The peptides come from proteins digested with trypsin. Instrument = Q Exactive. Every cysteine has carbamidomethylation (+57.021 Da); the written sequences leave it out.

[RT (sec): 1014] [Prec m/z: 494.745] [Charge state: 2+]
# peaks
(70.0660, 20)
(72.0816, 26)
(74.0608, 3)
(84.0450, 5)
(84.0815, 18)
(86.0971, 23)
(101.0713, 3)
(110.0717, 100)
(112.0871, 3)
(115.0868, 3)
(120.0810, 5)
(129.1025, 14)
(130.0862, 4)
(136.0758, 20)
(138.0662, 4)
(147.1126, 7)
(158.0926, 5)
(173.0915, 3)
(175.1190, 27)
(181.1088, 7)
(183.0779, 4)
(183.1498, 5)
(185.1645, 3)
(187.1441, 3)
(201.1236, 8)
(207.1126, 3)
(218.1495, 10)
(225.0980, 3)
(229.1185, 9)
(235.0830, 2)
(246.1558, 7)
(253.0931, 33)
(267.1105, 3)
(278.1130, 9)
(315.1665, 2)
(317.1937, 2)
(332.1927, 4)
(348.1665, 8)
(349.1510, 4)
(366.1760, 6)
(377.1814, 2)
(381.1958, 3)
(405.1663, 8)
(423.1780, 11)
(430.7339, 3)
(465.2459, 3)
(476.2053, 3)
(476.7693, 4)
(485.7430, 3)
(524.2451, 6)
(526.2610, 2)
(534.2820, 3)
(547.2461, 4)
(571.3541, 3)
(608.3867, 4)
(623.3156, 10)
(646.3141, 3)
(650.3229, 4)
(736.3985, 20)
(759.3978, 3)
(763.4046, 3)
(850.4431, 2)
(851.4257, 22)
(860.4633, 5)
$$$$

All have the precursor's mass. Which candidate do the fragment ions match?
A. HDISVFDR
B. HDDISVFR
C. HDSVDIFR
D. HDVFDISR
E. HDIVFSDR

E, HDIVFSDR. Matching the b and y ions to the spectrum gives 6 for A, 4 for B, 4 for C, 4 for D and 9 for E.

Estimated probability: 0.99
Annotation:
* 72.0816 = Imm-V
* 86.0971 = Imm-L/I
* 110.0717 = Imm-H
* 112.0871 = Imm-R-NH3
* 120.0810 = Imm-F
* 158.0926 = y1-NH3
* 175.1190 = y1
* 201.1236 = DI-CO internal
* 225.0980 = a2
* 229.1185 = DI internal
* 235.0830 = b2-H2O
* 253.0931 = b2
* 348.1665 = b3-H2O
* 366.1760 = b3
* 377.1814 = y3
* 465.2459 = b4
* 485.7430 = prec-H2O^2
* 524.2451 = y4
* 623.3156 = y5
* 736.3985 = y6
* 851.4257 = y7